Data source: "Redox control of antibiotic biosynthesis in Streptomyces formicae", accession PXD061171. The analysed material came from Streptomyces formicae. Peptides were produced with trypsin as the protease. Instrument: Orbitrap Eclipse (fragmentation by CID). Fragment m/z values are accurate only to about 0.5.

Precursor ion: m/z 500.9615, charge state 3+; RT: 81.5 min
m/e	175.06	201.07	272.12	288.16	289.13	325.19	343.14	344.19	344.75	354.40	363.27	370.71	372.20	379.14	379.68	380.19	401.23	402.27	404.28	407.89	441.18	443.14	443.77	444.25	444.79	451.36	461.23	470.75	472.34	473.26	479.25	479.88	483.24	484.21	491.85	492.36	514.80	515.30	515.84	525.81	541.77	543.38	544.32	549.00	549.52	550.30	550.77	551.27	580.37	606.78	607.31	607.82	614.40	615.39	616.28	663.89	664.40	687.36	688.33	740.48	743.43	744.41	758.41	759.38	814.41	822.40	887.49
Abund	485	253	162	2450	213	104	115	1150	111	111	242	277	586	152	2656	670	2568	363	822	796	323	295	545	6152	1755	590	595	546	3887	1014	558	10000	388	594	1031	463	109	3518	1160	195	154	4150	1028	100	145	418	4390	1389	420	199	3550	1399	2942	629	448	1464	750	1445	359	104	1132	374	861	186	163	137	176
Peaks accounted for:
175.06,y1
288.16,y2
344.19,b4^2+
363.27,y7-H2O^2+
372.20,y7^2+
379.68,b5^2+
401.23,y3
402.27,y3 13C
404.28,b1
407.89,y8^2+
444.25,b6^2+
470.75,b7-H2O^2+
472.34,y4
473.26,y4 13C
479.88,b7^2+
483.24,b2-H2O
491.85,y10-H2O^2+
515.30,b8^2+
543.38,y5
544.32,y5 13C
550.77,b9^2+
607.31,b10^2+
614.40,y6
615.39,y6 13C
663.89,b11^2+
687.36,b4
688.33,b4 13C
743.43,y7
744.41,y7 13C
758.41,b5
759.38,b5 13C
887.49,b6
Call: (tmtpro)-VPDAAEAAALLR
Probability correct: 0.99
Modified residues: a TMTpro tag on the N-terminus
Error: -0.4 ppm
Intensity explained: 80%
Organism: Streptomyces formicae
Observed mass: 1499.863 Da
Residues the ladder does not order: P2-A4